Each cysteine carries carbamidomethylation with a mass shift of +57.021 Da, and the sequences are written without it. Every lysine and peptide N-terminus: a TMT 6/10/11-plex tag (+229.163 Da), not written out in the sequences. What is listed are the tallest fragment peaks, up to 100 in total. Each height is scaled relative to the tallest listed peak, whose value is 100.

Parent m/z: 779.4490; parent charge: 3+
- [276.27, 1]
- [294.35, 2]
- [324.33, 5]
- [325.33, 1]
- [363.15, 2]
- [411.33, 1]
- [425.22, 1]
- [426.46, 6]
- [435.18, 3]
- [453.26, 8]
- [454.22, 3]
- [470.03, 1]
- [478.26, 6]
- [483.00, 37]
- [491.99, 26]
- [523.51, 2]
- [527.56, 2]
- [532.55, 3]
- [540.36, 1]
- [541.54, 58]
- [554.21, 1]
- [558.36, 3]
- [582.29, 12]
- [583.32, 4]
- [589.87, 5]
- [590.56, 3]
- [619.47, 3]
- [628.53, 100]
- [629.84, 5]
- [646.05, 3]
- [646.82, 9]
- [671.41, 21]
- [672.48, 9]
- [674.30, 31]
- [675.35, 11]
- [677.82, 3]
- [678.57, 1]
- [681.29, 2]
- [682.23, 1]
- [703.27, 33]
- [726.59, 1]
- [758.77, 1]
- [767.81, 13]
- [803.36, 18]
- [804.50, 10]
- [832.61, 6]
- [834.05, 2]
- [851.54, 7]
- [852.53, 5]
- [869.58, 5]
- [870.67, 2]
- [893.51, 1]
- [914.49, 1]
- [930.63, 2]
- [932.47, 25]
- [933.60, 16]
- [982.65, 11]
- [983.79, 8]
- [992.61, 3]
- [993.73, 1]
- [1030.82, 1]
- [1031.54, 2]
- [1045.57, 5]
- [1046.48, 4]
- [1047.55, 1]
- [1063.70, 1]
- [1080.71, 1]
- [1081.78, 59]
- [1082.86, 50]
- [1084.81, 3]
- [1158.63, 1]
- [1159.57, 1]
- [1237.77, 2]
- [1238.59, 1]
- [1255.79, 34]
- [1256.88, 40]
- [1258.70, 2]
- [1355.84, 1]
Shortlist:
1) QSLLPTLVPLLEEPVDSTR - 0.99
PTMs: only the fixed ones; Chemical formula: C102[13C]4H179N24[15N]O33; Theoretical neutral mass: 2335.3202 Da; Precursor error: +2.1 ppm; Explained intensity: 69%; Protein match: Stalled ribosome sensor GCN1-like HEAT repeats region domain-containing protein (PAPYR_2126, A0ABQ8UUW6); Residues: 750-768; Precursor neutral mass: 2335.325 Da; Order taken from the database: Q1-L3, P5-T6, P14-V15, S17-R19
Fragment matches:
- y3, 363.15
- y4, 478.26
- y6, 674.30
- y7, 803.36
- y8, 932.47
- y9, 1045.57
- y11, 1255.79
- y11^2+, 628.53
- y12^2+, 677.82
- b3, 558.36
- b4, 671.41
- b6, 869.58
- b7, 982.65
- b7^2+, 491.99
- b9^2+, 589.87
- b10^2+, 646.82
- b11^2+, 703.27
- b12^2+, 767.81
- y11-18^2+, 619.47
- b6-18, 851.54
- b8^2+ or b3-17, 541.54
- b8 or b18^2+, 1081.78
- b4 M+1, 672.48
- y6 M+1, 675.35
- y7 M+1, 804.50
- b6 M+1, 870.67
- y8 M+1, 933.60
- b7 M+1, 983.79
- y9 M+1, 1046.48

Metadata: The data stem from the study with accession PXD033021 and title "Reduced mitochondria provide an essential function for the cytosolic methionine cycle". The sample was obtained from Paratrimastix pyriformis. Differential centrifugation fractions (9 pellets plus cytosol); SP3 trypsin digestion; TMT10plex labelling; pooled and high-pH reversed-phase fractionated into 8 fractions; nanoLC on 50 cm EASY-Spray column, Orbitrap Fusion SPS-MS3. Sample conditions: material: cells; tmt channels: differential centrifugation subcellular fractions (LOPIT). Protease used: trypsin. Mass spectrometer Orbitrap Fusion, fragmentation CID. Fragments were measured at unit resolution, so match them within 0.5 m/z.